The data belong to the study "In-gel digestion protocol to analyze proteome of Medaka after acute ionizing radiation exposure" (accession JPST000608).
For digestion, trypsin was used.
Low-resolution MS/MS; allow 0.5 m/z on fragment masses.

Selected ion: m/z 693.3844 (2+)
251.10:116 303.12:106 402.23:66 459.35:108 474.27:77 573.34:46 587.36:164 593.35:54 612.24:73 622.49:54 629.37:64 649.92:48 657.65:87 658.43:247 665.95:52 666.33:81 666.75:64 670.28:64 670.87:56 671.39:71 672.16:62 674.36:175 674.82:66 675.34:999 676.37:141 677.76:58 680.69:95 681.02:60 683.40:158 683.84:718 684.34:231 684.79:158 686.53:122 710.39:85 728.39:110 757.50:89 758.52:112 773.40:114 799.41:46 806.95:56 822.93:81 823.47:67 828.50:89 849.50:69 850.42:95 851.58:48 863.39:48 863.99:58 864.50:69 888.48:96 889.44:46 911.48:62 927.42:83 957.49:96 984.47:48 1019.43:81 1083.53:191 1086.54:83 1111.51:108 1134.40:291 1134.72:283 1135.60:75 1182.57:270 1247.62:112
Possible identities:
#1 LSVEEAVAQGVVGK (0.99)
Modified residues: none | Theoretical neutral mass: 1384.7562 Da | Precursor mass error: -1.4 ppm | Intensity explained: 29% | Cleavages seen: 11 of 13 | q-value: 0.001 | Neutral mass: 1384.754 Da
Fragment matches:
1182.57 → b12
658.43 → y7
684.34 → prec-H2O^2+
1083.53 → b11
587.36 → y6
728.39 → b7
459.35 → y5
303.12 → y3
957.49 → y10
757.50 → y8
828.50 → y9
710.39 → b7-H2O
927.42 → b9
1086.54 → y11
612.24 → b6-NH3
402.23 → y4
629.37 → b6
593.35 → y12^2+
984.47 → b10
799.41 → b8